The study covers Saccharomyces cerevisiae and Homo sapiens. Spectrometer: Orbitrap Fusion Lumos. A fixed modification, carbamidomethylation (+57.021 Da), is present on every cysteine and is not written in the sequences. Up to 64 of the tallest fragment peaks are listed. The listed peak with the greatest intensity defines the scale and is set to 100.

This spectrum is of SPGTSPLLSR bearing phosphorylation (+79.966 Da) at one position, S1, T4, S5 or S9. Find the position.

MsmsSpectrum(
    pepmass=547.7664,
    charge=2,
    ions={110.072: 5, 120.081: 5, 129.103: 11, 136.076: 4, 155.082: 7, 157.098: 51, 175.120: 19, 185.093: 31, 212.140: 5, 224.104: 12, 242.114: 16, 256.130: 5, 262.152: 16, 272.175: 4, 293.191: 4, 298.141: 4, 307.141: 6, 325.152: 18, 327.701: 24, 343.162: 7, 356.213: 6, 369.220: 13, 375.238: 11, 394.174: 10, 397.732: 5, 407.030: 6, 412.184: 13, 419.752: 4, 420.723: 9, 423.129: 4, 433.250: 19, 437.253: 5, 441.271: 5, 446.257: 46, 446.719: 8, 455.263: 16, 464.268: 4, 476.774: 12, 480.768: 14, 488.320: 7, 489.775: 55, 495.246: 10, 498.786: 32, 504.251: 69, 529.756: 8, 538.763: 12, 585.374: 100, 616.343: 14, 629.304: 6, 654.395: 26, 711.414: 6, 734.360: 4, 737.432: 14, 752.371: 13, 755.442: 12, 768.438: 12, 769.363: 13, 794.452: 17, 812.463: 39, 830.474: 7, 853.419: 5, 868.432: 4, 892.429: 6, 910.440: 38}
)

The modified residue is S5: SPGTS(+79.97)PLLSR. With the modification on S5 there is a fit to b4 at 343.162 and y6 at 752.371; with it on T4 there is not. S5 fits b2 at 185.093, y9++ at 504.251 and y8 at 910.440; the alternative, S1, fails to. Ion evidence (y2 at 262.152, y3 at 375.238 and y5 at 585.374) fits S5, not S9.

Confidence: confident, 99%
Peak labels: 155.08 (internal PG); 157.10 (a2); 175.12 (y1); 185.09 (b2); 224.10 (b3-H2O); 242.11 (b3); 256.13 (internal PGT); 262.15 (y2); 293.19 (y5++); 325.15 (b4-H2O); 327.70 (y6-H3PO4++); 343.16 (b4); 375.24 (y3); 412.18 (b5-H3PO4); 423.13 (internal PGTS(+79.97)); 446.72 (y8-H2O++); 455.26 (y9-H3PO4++); 488.32 (y4); 495.25 (y9-H2O++); 504.25 (y9++); 538.76 (prec-H2O++); 585.37 (y5); 654.40 (y6-H3PO4); 734.36 (y6-H2O); 752.37 (y6); 755.44 (y7-H3PO4); 812.46 (y8-H3PO4); 853.42 (y7); 892.43 (y8-H2O); 910.44 (y8)